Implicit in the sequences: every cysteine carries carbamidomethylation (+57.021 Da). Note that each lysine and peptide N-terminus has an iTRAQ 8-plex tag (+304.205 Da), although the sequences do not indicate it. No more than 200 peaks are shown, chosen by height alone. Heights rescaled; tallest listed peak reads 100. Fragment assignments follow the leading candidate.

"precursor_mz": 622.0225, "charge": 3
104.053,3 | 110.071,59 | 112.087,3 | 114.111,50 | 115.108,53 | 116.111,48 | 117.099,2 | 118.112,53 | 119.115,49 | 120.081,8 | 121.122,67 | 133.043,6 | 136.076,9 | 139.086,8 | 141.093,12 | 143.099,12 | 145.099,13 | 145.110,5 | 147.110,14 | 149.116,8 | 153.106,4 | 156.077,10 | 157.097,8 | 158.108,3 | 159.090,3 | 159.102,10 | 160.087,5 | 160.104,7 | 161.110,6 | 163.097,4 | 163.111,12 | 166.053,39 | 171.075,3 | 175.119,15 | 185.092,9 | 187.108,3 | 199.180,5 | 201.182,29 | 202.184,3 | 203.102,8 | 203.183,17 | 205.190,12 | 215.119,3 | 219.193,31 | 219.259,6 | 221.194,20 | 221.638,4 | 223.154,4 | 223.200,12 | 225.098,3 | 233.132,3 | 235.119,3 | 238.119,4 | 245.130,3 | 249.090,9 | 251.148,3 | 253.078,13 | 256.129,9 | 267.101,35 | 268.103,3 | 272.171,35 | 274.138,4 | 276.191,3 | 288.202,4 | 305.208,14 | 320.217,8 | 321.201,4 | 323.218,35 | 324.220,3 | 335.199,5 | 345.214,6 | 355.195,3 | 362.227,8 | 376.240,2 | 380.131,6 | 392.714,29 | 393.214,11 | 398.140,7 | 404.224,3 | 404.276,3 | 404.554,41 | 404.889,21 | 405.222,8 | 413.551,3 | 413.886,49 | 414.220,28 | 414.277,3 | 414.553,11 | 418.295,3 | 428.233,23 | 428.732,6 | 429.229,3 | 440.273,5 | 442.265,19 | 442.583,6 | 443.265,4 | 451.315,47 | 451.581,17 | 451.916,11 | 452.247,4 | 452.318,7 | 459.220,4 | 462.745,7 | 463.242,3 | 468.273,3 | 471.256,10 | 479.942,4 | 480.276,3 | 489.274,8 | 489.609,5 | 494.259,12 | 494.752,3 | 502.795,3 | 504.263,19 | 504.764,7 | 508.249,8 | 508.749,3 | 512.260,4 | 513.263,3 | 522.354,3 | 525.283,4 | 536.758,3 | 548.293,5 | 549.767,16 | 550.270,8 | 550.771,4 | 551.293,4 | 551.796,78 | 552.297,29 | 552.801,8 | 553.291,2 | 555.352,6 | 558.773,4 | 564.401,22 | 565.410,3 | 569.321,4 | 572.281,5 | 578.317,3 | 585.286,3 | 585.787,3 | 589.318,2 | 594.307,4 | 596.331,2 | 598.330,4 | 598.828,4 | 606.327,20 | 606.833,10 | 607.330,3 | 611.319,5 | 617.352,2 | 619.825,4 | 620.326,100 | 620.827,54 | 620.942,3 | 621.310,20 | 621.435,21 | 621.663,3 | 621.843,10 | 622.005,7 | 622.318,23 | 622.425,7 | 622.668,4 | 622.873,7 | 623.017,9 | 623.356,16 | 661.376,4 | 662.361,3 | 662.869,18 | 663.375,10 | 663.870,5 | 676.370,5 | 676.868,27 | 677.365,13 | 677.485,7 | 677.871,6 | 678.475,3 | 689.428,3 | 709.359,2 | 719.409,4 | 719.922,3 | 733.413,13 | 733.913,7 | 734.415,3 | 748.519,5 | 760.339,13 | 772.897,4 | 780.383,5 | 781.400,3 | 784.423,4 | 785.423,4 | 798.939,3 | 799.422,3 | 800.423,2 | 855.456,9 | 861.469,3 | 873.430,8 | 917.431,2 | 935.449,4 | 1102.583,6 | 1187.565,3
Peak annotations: reporter (121.122); imm(H) (110.071); reporter (118.112); reporter (115.108); reporter (114.111); reporter (119.115); reporter (116.111); y1 (451.315); b4(2+) (392.714); b5(2+) (428.233); y2 (564.401); b1 (442.265); b7-18(2+) (549.767); tag ion (305.208); b4(2+) 13C (393.214); b5 (855.456); b7-18(2+) 13C (550.270); b6(2+) (508.249); y3 (677.485); imm(C(cam)) (133.043); b2 (555.352); b5(2+) 13C (428.732); y4 (748.519); b3(2+) (335.199); b4 (784.423); b1(2+) (221.638); y8(2+) (598.330); b7(2+) (558.773); b1 13C (443.265); b7-18(2+) 13C2 (550.771); y8(2+) 13C (598.828); b4 13C (785.423); a1 (414.277); b8-18(2+) 13C (585.787); b8 (1187.565); b8-18(2+) (585.286); b6(2+) 13C (508.749)
Putative peptide: HINDACTALIK (99%)
Modified residues: only the fixed ones
Monoisotopic mass: 1863.0498 Da
Intensity explained: 29%
Bond coverage: 10 of 10
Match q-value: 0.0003
Neutral mass: 1863.046 Da
Stretches of unproven order: none

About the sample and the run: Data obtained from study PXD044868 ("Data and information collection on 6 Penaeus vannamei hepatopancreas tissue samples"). The biological material was derived from Penaeus vannamei. Conditions of this sample: material: hepatopancreas; treatment: white spot syndrome virus infection; time: 12 h post infection. The sample was digested using trypsin. MS instrument: Q Exactive HF.